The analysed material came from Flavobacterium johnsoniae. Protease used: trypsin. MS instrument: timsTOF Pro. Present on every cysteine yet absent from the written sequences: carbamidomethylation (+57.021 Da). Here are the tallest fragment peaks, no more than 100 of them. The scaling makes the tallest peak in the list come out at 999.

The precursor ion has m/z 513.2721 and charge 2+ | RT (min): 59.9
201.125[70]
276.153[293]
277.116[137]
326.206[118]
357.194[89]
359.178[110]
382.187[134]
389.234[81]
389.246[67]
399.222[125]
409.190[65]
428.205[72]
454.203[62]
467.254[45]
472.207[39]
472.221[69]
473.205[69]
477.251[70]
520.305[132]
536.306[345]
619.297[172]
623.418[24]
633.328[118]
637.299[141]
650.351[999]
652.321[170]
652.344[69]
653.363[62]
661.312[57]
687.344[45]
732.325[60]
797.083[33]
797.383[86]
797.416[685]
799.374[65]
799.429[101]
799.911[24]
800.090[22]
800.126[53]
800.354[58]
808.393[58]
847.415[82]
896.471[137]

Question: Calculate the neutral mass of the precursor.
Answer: Applying (m/z − 1.00728) × 2 yields 1024.530 Da.

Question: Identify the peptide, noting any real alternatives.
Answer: EVFNFIEK
Confidence: confident, 99%

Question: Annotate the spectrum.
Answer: 201.125 (a2+); 276.153 (y2+); 389.234 (y3+); 472.221 (b4-H2O+); 473.205 (b4-NH3+); 536.306 (y4+); 619.297 (b5-H2O+); 633.328 (y5-NH3+); 637.299 (b5+); 650.351 (y5+); 797.416 (y6+); 896.471 (y7+)